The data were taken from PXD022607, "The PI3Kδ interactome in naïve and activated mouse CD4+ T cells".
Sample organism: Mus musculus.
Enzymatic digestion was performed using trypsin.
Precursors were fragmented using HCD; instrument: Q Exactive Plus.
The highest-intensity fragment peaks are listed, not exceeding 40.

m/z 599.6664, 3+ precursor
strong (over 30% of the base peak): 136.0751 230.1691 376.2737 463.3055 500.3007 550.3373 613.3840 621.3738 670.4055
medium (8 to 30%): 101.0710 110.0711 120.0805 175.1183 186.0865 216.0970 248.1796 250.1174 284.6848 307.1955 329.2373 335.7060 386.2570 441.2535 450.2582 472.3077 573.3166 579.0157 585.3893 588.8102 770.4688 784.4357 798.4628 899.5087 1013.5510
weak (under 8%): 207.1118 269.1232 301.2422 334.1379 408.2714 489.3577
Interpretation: [TMT6plex]-VGNIGQTNYASSK[TMT6plex], probability 99%
Calculated mass: 1795.9834 Da
Error: -3.4 ppm
Backbone bonds with an ion: 12 of 12
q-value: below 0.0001
Protein: (3R)-3-hydroxyacyl-CoA dehydrogenase (Hsd17b8, P50171)
Position in protein: 159-171
Taxon: Mus musculus
Order not shown by the fragments: none
Ions assigned: 376.2737: y1 +K[TMT6plex], 463.3055: y2 +S, 550.3373: y3 +S, 621.3738: y4 +A, 784.4357: y5 +Y, 329.2373: b1 +[TMT6plex]-V, 386.2570: b2 +G, 500.3007: b3 +N, 613.3840: b4 +I, 670.4055: b5 +G, 798.4628: b6 +Q, 899.5087: b7 +T, 1013.5510: b8 +N, 301.2422: a1, 472.3077: a3, 585.3893: a4, 770.4688: a6, 186.0865: internal-GQ, 216.0970: internal-TN, 101.0710: Q immonium, 136.0751: Y immonium, 230.1691: intact tag